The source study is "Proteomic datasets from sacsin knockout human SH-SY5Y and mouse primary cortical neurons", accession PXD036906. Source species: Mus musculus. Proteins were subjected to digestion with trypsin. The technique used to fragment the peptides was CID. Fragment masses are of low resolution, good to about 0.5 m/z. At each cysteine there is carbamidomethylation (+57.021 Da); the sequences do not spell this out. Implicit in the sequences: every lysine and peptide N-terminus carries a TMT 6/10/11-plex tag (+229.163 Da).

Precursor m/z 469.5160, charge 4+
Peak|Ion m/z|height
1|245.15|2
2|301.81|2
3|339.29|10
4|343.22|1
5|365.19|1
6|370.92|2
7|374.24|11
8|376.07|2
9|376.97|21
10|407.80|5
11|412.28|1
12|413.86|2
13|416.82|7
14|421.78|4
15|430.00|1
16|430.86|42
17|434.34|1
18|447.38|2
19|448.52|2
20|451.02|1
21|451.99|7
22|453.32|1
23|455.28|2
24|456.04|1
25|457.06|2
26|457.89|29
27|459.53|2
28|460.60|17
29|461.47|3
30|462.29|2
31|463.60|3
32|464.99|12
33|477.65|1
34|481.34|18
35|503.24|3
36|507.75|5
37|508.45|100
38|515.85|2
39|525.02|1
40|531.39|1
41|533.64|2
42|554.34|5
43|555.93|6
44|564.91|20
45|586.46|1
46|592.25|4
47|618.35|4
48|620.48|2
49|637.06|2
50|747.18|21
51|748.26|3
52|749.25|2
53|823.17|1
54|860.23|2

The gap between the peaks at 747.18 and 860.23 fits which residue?
The gap equals 113.05 and corresponds to leucine or isoleucine (L/I), which has a residue mass of 113.08.

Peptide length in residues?
Peptide length = 12 residues.

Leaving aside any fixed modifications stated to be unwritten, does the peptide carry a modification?
None.

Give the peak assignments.
y7^2+ at 508.45 | b5^2+ at 430.86 | y6^2+ at 457.89 | y8^3+ at 376.97 | b4 at 747.18 | y8^2+ at 564.91 | b6^2+ at 481.34 | p-18^4+ at 464.99 | b4^2+ at 374.24 | y7^3+ at 339.29 | y8-18^2+ at 555.93 | b3 at 618.35 | b4 M+1 at 748.26 | b2 at 503.24 | b5 at 860.23

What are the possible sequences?
ICDEITGRVPEK, very strong

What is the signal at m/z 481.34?
At m/z 481.34: b6^2+, corresponding to the first 6 residues (ICDEIT), charge 2+.

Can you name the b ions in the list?
b2, b3, b4, b5 and b6.

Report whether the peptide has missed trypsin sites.
1: after R8.

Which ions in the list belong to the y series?
y6, y7 and y8.